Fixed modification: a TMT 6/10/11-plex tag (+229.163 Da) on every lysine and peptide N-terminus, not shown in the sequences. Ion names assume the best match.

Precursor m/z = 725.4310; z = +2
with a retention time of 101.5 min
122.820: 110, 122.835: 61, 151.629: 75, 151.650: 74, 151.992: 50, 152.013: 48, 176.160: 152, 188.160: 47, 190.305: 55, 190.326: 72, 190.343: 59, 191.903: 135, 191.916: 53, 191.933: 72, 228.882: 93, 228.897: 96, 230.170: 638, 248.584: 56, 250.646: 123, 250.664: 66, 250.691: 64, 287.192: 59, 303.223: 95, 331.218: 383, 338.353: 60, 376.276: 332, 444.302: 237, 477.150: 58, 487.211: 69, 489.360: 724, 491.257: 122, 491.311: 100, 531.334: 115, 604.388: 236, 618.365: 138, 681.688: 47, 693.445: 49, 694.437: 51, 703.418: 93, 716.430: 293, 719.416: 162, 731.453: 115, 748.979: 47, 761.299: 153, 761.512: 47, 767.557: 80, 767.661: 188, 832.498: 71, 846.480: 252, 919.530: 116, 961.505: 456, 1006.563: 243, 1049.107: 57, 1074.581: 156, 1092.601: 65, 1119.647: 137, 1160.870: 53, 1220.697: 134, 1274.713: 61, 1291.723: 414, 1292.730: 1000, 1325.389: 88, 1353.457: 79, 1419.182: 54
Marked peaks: 376.28 -> y1+ +K; 489.36 -> y2+ +L; 604.39 -> y3+ +D; 719.42 -> y4+ +D; 832.50 -> y5+ +I; 919.53 -> y6+ +S; 1006.56 -> y7+ +S; 1119.65 -> y8+ +I; 331.22 -> b1+ +T; 444.30 -> b2+ +I; 531.33 -> b3+ +S; 618.37 -> b4+ +S; 731.45 -> b5+ +I; 846.48 -> b6+ +D; 961.51 -> b7+ +D; 1074.58 -> b8+ +L; 303.22 -> a1+; 716.43 -> prec-H2O++; 230.17 -> tag ion
What it could be: {"TISSIDDLK": "firm"}
PTMs: only the fixed ones
Formula: C58[13C]8H114N12[15N]2O21
Calculated monoisotopic mass: 1448.8492 Da
Precursor mass error: -1.2 ppm
Intensity explained: 51%
Backbone bonds with an ion: 8 of 8
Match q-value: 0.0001
Protein: Phage major capsid protein (E6L36_09140, A0AB74IDE1)
Protein positions: 266-274
Species: Lacticaseibacillus rhamnosus
Observed mass: 1448.847 Da
Order not shown by the fragments: none

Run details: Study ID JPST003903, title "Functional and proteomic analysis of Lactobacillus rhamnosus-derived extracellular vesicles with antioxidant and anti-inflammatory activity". The origin of the sample is Lacticaseibacillus rhamnosus. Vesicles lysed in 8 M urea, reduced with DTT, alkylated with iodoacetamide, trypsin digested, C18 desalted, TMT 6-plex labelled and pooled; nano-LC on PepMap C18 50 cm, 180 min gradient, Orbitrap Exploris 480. Protein cleavage by trypsin. Fragmented using HCD.